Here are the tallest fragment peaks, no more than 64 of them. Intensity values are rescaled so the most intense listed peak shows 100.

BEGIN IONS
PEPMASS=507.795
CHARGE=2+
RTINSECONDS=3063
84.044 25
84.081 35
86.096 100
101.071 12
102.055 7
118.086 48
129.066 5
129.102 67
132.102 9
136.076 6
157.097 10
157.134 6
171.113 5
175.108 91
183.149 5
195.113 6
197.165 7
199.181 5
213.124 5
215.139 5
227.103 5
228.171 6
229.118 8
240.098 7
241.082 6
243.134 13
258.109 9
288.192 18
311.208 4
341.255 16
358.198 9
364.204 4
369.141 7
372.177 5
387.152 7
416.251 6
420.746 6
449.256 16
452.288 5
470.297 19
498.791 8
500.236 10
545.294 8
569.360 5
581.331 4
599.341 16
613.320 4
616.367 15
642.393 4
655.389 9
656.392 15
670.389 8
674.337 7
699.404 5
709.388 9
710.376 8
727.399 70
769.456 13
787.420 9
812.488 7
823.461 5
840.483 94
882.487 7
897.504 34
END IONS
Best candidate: KVLEEQIGV
Probability correct: 0.99
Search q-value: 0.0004 | Protein: Histone-lysine N-methyltransferase 2D (KMT2D, O14686) | Residues the ladder does not order: K1-V2
Identified fragments:
84.044	E-H2O immonium
84.081	K-NH3 immonium
86.096	L/I immonium
101.071	Q immonium
102.055	E immonium
118.086	y(1)
157.097	y(2)-H2O
171.113	internal IG
175.108	y(2)
215.139	internal LE-CO
228.171	b(2)
240.098	internal EQ-H2O
243.134	internal LE
258.109	internal EQ
288.192	y(3)
341.255	b(3)
364.204	b(6)++
369.141	internal EEQ-H2O
372.177	internal LEE
387.152	internal EEQ
416.251	y(4)
420.746	b(7)++
449.256	b(8)++
452.288	b(4)-H2O
470.297	b(4)
498.791	precursor-H2O++
500.236	internal LEEQ
545.294	y(5)
581.331	b(5)-H2O
599.341	b(5)
674.337	y(6)
699.404	a(6)
709.388	b(6)-H2O
710.376	b(6)-NH3
727.399	b(6)
787.420	y(7)
812.488	a(7)
823.461	b(7)-NH3
840.483	b(7)
897.504	b(8)

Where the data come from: Biological source: Homo sapiens. No protease was added before measurement. Fragmentation by HCD; spectra measured on Orbitrap Fusion.